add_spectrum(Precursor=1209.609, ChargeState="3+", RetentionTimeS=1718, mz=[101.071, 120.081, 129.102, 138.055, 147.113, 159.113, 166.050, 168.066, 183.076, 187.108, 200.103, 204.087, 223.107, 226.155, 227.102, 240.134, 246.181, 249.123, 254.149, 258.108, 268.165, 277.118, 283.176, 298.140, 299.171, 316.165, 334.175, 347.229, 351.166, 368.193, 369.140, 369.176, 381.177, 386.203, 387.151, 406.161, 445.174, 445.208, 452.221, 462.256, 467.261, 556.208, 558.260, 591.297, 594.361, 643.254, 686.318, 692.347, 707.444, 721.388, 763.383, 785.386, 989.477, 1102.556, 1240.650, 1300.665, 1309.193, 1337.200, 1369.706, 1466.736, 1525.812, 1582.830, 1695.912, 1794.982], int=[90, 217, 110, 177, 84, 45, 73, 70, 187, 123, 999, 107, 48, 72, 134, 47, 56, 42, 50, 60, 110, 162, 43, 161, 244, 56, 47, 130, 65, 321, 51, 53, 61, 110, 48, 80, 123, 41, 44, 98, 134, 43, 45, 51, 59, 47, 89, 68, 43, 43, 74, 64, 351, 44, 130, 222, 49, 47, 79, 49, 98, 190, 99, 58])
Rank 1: AQVSVFEEGAEPEAM[Oxidation]LQVLGPKPTLPEATEDTVK (99%)
Modifications: oxidation on M15 | Monoisotopic mass: 3625.8073 Da | Explained intensity: 81% | Cleavages seen: 18 of 33 | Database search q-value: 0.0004 | Observed mass: 3625.805 Da
Fragment matches: {"101.071": "imm Q", "120.081": "imm F", "129.102": "y1-H2O", "147.113": "y1", "159.113": "internal VS-CO", "183.076": "b2-NH3", "187.108": "internal VS", "200.103": "b2", "226.155": "internal PK", "227.102": "internal EP", "246.181": "y2", "249.123": "internal FE-CO", "258.108": "internal EGA", "268.165": "internal LGP", "277.118": "internal FE", "283.176": "internal GPK", "298.140": "internal AEP", "299.171": "b3", "316.165": "internal SVF-H2O", "334.175": "internal SVF", "347.229": "y3", "368.193": "b4-H2O", "369.176": "b4-NH3", "386.203": "b4", "387.151": "internal EEGA", "406.161": "internal FEE", "445.174": "internal PEAM[Oxidation]", "462.256": "y4", "467.261": "b5-H2O", "558.260": "internal PEAM[Oxidation]L", "591.297": "y5", "643.254": "internal PEATED", "686.318": "internal PEAM[Oxidation]LQ", "692.347": "y6", "763.383": "y7", "989.477": "y9", "1102.556": "y10", "1240.650": "y23++", "1300.665": "y12", "1525.812": "y14", "1582.830": "y15", "1695.912": "y16", "1794.982": "y17"}

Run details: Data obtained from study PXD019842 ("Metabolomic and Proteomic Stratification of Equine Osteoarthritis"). The sample originates from Equus caballus. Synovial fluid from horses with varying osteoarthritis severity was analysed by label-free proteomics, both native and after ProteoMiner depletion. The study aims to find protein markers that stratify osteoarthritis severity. The sample: material: synovial fluid; extract: ProteoMiner depleted. Proteins were digested with trypsin. The instrument was Q Exactive.